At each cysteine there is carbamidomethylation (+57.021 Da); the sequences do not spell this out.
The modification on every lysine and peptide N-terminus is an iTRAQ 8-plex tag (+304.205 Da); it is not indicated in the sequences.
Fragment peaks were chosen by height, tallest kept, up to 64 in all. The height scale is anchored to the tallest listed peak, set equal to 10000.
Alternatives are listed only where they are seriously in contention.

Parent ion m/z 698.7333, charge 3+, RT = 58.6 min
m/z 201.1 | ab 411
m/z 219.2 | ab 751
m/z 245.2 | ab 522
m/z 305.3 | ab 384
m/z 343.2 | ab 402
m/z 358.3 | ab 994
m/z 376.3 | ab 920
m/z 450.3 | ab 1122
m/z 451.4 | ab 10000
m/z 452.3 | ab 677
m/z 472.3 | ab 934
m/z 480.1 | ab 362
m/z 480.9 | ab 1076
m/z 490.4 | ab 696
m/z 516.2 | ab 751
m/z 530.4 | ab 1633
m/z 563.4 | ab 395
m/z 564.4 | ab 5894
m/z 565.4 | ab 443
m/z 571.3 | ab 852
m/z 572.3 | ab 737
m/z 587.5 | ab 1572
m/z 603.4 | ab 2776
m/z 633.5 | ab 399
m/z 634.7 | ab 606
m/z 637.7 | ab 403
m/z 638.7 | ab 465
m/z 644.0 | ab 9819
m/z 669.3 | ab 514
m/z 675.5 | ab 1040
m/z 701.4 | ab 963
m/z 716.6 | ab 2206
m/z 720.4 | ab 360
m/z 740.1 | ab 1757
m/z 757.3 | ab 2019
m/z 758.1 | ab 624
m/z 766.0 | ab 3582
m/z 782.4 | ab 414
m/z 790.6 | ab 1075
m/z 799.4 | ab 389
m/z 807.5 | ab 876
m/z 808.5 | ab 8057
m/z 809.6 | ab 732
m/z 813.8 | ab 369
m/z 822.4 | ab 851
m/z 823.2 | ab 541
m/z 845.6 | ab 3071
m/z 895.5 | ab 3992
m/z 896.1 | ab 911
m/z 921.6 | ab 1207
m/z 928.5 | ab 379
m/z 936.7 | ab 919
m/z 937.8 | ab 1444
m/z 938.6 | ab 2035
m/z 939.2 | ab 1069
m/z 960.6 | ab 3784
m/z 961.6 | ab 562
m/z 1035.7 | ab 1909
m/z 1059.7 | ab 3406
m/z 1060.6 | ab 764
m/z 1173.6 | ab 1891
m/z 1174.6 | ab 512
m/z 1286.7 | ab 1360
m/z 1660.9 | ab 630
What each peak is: 451.4 is y1 +K | 564.4 is y2 +L | 808.5 is y4 +DE | 921.6 is y5 +L | 1035.7 is y6 +N | 376.3 is b1 +A | 490.4 is b2 +N | 603.4 is b3 +I | 716.6 is b4 +L | 845.6 is b5 +E | 960.6 is b6 +D | 480.9 is b6++ | 1059.7 is b7 +V | 530.4 is b7++ | 1173.6 is b8 +N | 587.5 is b8++ | 1286.7 is b9 +L | 644.0 is b9++ | 701.4 is b10++ +D | 766.0 is b11++ +E | 822.4 is b12++ +L | 675.5 is y3-H2O | 790.6 is y4-H2O | 452.3 is y1 M+1 | 565.4 is y2 M+1 | 809.6 is y4 M+1 | 961.6 is b6 M+1 | 1060.6 is b7 M+1 | 1174.6 is b8 M+1
What it could be:
1. ANILEDVNLDELK (prob. 0.99)
Modified residues: only the fixed ones
Precursor error: -2.3 ppm
Bonds covered: 12 of 12
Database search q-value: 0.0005
Stretches of unproven order: none

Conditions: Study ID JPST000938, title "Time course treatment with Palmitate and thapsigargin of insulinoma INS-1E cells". Taxonomy: Rattus rattus. Sample details: material: INS-1E insulinoma cells; strain: INS-1E. Digest: trypsin. How were the spectra acquired? On LTQ Orbitrap Velos, using CID. Fragment tolerance: 0.5 m/z.